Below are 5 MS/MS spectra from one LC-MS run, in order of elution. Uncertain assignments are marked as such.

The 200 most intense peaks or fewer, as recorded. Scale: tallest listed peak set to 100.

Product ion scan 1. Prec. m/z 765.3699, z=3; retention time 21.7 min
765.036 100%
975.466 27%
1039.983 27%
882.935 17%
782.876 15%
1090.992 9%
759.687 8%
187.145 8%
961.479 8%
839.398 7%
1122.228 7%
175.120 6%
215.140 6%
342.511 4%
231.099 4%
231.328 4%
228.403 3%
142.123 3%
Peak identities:
* 765.036 = precursor(3+)
* 975.466 = y19(2+)
* 1039.983 = y20(2+)
* 187.145 = a2
* 961.479 = y10
* 175.120 = y1
* 215.140 = b2
* 231.099 = int(TE)
Top candidate: ITEGESITEDKEANSSNAGGKR selected as M+1, probability 60%

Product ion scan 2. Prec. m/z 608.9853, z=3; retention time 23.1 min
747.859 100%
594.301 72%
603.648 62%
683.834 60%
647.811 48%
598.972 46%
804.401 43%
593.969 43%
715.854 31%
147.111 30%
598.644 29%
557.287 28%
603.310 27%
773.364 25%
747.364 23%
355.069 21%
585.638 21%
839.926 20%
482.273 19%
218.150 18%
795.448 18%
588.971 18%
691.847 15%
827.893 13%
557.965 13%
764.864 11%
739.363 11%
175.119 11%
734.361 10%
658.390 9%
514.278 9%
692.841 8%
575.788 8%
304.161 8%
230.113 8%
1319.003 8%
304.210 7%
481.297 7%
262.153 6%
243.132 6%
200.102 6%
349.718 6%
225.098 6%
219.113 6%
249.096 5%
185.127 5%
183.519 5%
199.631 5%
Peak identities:
* 747.859 = b12(2+)
* 683.834 = b11(2+)
* 804.401 = b13(2+)
* 147.111 = y1
* 603.310 = precursor-17(3+)
* 839.926 = b14(2+)
* 482.273 = b4
* 218.150 = y2
* 795.448 = y7
* 175.119 = b3-18(2+)
* 658.390 = y6
Top candidate: RPLN(+0.98)YQQEHQAQIAK, probability 95%
Monoisotopic mass: 1823.9278 Da
Cleavages seen: 7 of 14
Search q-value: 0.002

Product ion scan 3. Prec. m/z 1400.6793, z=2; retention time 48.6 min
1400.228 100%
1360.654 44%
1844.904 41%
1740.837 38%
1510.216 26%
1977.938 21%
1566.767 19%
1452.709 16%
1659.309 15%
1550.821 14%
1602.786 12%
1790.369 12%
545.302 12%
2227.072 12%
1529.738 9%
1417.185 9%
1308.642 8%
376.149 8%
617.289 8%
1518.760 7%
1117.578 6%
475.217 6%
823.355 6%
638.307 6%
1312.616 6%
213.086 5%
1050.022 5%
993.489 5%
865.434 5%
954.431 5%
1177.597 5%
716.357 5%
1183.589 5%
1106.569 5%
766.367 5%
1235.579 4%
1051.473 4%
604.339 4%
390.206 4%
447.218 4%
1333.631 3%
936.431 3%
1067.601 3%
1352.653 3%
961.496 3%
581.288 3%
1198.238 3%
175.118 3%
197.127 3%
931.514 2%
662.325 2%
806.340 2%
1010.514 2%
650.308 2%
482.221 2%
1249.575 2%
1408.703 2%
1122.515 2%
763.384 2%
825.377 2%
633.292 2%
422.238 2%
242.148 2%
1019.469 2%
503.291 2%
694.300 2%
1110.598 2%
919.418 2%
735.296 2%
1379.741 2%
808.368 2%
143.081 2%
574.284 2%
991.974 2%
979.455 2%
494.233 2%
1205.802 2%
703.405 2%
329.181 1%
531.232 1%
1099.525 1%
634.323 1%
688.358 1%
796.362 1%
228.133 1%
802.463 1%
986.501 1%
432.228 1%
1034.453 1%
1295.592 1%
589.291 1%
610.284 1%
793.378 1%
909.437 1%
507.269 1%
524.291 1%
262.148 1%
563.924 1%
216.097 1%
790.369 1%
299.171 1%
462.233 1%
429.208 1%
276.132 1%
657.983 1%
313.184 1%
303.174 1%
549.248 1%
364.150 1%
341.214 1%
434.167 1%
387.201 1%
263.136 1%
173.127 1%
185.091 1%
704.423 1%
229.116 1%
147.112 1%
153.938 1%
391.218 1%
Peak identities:
* 1844.904 = y17
* 1117.578 = y10
* 865.434 = y16-18(2+)
* 954.431 = b7
* 1235.579 = y21(2+)
* 1051.473 = b8
* 604.339 = y5
* 390.206 = y3
* 936.431 = b7-18
* 175.118 = y1
* 931.514 = y8
* 662.325 = b5
* 825.377 = b6
* 503.291 = y4
* 808.368 = b6-17
* 703.405 = y6
* 329.181 = b3
* 802.463 = y7
* 1034.453 = b8-17
* 303.174 = y2
* 173.127 = a2
Top candidate: LSQFWYEPETAETVADEVVTLSQR selected as M+2, probability 98%
Monoisotopic mass: 2797.3447 Da
Cleavages seen: 14 of 23
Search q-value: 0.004

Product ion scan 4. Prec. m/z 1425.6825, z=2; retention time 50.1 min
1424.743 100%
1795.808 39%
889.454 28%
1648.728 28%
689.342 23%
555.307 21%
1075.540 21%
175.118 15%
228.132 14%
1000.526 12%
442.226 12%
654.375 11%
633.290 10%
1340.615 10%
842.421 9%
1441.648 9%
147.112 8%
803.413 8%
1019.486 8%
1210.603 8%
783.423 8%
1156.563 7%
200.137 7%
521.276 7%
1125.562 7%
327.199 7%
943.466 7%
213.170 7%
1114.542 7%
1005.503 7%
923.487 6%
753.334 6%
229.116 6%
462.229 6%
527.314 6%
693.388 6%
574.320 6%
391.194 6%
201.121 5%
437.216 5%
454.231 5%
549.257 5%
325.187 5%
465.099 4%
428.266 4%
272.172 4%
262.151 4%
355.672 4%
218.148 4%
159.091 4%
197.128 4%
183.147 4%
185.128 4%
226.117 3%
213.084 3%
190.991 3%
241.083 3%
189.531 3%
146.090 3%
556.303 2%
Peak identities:
* 1795.808 = y15
* 889.454 = y8
* 1648.728 = y14
* 689.342 = y6
* 555.307 = b5
* 1075.540 = y9
* 228.132 = b2
* 442.226 = b4
* 654.375 = b6
* 147.112 = y1
* 783.423 = b7
* 200.137 = a2
* 327.199 = b3
* 923.487 = b9-18
* 229.116 = int(DL)
* 527.314 = a5
* 574.320 = y5
* 201.121 = y2-17
* 218.148 = y2
* 159.091 = W immonium
* 556.303 = y5-18
Top candidate: NIVDLVEASLFSDNQEWSIDEQVAK selected as M+1, probability 90%
Monoisotopic mass: 2848.3767 Da
Cleavages seen: 14 of 24
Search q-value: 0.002

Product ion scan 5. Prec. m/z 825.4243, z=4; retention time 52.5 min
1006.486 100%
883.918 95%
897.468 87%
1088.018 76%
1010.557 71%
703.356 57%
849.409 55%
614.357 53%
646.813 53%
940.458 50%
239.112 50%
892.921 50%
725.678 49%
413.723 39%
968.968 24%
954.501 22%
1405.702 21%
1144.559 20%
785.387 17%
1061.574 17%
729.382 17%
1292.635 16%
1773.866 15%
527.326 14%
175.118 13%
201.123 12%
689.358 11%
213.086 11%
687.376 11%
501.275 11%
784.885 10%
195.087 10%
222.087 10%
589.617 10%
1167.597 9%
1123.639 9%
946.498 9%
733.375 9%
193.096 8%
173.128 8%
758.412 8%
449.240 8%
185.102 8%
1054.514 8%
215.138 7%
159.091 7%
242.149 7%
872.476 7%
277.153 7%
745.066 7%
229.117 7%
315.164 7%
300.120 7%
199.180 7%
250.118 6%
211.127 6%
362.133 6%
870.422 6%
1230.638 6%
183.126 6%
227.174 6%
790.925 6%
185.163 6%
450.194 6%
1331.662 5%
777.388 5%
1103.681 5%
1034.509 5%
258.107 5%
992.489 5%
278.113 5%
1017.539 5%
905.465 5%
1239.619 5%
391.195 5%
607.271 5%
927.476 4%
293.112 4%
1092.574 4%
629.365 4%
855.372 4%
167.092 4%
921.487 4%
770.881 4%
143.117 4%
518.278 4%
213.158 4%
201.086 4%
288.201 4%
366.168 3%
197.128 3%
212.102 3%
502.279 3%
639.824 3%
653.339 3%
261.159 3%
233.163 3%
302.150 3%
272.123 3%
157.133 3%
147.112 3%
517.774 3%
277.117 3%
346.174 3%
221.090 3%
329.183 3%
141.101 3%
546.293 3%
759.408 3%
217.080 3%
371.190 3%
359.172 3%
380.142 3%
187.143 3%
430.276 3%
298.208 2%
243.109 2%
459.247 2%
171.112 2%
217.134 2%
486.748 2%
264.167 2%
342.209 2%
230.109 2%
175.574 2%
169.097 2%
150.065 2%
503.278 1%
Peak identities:
* 1006.486 = b17(2+)
* 883.918 = b15-18(2+)
* 897.468 = y9
* 1088.018 = b18(2+)
* 1010.557 = y10
* 703.356 = b12(2+)
* 849.409 = b14(2+)
* 614.357 = y6
* 646.813 = b11(2+)
* 940.458 = b16-18(2+)
* 239.112 = b2
* 892.921 = b15(2+)
* 725.678 = b18(3+)
* 413.723 = y8(2+)
* 1405.702 = b12
* 1144.559 = b19(2+)
* 785.387 = b13(2+) iso1
* 729.382 = y7
* 527.326 = y5
* 175.118 = y1
* 201.123 = int(VT)
* 213.086 = int(PD)
* 784.885 = b13(2+)
* 1123.639 = y11
* 173.128 = int(VT-28)
* 449.240 = y9(2+)
* 277.153 = int(IY)
* 315.164 = int(SIN)
* 300.120 = int(PDS)
* 199.180 = int(LL-28)
* 250.118 = int(NY-28)
* 362.133 = int(YES-18)
* 227.174 = int(LL)
* 278.113 = int(NY)
* 391.195 = int(INY)
* 293.112 = int(YE)
* 518.278 = b9(2+) iso1
* 288.201 = y2
* 197.128 = int(PV)
* 261.159 = int(FL)
* 233.163 = int(FL-28)
* 517.774 = b9(2+)
* 141.101 = int(AP-28)
* 217.080 = int(ES)
* 380.142 = int(YES)
* 430.276 = y4
* 298.208 = int(LLA)
* 264.167 = y5(2+)
* 342.209 = y3-17
* 169.097 = int(AP)
Top candidate: THPVTTHFLEEIYESINYLLAPDSPAALR selected as M+1, probability 99%
Monoisotopic mass: 3296.6717 Da
Cleavages seen: 18 of 28
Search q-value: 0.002

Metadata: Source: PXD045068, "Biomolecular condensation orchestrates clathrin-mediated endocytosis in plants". Taxonomy: Arabidopsis thaliana. The study asks how the disordered TPLATE complex subunits AtEH1 and AtEH2 drive biomolecular condensation during clathrin-mediated endocytosis in plants. Proximity labelling with AtEH1 fused to TurboID in Arabidopsis cell suspension cultures identified proximal proteins, compared against a large set of TurboID experiments with unrelated baits. The protease used was trypsin. MS instrument: Q Exactive.